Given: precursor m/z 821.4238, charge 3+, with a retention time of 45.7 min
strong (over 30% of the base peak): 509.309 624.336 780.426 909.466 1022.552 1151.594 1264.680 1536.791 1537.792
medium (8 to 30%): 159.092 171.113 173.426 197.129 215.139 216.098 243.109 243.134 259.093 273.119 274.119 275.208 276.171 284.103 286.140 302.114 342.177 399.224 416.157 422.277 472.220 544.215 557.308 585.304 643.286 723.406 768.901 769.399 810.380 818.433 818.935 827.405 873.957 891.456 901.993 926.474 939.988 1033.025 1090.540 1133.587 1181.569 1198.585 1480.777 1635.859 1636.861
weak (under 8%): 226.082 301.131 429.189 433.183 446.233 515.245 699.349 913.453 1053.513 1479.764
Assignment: LGIDWNQVGSQLEVEGVESFKK
Conf.: 99%
Other possibilities: none in contention
PTMs: none
Precursor mass error: +0.3 ppm
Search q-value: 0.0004
Neutral mass: 2461.250 Da
Order taken from the database: L1-G2, I3-D4, S10-Q11, V14-E18
Assigned peaks:
159.092,W immonium
171.113,b2
215.139,int LE-CO
216.098,int SQ
243.109,int NQ
243.134,int LE
273.119,int GSQ
274.119,int DW-CO
275.208,y2
276.171,int FK
286.140,int GID
301.131,int WN
302.114,int DW
342.177,int NQV
399.224,b4
416.157,int DWN
422.277,y3
429.189,int WNQ
472.220,int GIDW
509.309,y4
544.215,int DWNQ
557.308,a5
585.304,b5
624.336,y11-NH3^2
699.349,b6
768.901,y14^2
769.399,y14^2 iso1
810.380,b7-NH3
818.433,y15^2
818.935,y15^2 iso1
827.405,b7
873.957,y16-NH3^2
926.474,b8
1022.552,y9
1133.587,y10-H2O
1151.594,y10
1181.569,b11-NH3
1198.585,b11
1264.680,y11
1479.764,y13
1480.777,y13 iso1
1536.791,y14
1537.792,y14 iso1
1635.859,y15
1636.861,y15 iso1

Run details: The protease here was trypsin. Run on Orbitrap Fusion, fragmented with HCD.